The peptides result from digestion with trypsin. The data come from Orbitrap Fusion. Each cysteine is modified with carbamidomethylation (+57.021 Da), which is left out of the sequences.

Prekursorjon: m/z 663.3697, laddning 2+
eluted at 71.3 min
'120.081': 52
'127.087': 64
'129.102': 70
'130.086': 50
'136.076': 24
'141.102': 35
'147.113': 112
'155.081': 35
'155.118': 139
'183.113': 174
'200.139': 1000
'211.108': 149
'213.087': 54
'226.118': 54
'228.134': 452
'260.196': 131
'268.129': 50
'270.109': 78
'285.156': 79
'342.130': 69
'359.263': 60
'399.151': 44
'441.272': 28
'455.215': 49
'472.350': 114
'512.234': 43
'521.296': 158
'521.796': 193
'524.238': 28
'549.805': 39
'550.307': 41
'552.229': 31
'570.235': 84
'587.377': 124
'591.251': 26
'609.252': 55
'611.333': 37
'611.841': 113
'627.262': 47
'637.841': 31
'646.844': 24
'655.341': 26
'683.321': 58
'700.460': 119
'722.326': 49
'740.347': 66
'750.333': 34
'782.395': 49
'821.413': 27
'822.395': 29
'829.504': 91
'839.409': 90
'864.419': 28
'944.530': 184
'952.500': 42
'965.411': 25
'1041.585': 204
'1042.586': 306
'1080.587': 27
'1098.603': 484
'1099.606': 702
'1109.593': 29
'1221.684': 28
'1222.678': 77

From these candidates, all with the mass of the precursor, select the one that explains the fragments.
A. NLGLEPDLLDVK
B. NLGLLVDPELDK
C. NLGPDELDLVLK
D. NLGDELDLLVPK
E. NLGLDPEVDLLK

The answer is C, NLGPDELDLVLK.

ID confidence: very strong
Annotated peaks: y1 at 147.113, y2 at 260.196, y3 at 359.263, y4 at 472.350, y5 at 587.377, y6 at 700.460, y7 at 829.504, y8 at 944.530, y9 at 1041.585, y9^2 at 521.296, y10 at 1098.603, y10^2 at 549.805, b2 at 228.134, b3 at 285.156, y1-H2O at 129.102, y1-NH3 at 130.086, y10-H2O at 1080.587, b2-NH3 at 211.108, b3-NH3 at 268.129, b6-NH3 at 609.252, a2 at 200.139, internal GP-CO at 127.087, internal GP at 155.081, internal PD at 213.087, internal GPD at 270.109, internal PDE at 342.130, internal GPDE at 399.151, internal LDLV at 441.272, internal PDEL at 455.215, internal PDELDL at 683.321, y9^2 iso1 at 521.796, y10^2 iso1 at 550.307